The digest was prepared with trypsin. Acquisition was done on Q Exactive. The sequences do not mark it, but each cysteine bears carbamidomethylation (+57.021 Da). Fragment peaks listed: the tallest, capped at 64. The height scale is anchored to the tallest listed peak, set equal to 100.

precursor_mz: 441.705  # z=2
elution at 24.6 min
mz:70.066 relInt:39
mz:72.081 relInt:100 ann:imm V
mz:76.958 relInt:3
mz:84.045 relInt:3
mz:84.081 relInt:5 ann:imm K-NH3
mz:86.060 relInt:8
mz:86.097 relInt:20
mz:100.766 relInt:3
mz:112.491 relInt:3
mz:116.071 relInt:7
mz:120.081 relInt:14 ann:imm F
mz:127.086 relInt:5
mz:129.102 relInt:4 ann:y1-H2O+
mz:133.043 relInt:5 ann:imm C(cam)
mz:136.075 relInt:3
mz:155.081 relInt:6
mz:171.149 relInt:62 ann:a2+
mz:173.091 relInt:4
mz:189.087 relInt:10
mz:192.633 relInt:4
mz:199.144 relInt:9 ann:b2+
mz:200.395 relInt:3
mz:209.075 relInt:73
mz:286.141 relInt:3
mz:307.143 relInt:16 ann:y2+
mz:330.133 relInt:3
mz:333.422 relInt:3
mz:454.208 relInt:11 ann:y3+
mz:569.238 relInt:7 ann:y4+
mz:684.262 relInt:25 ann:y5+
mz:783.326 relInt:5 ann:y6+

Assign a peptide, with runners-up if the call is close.
VVDDFCK, 0.99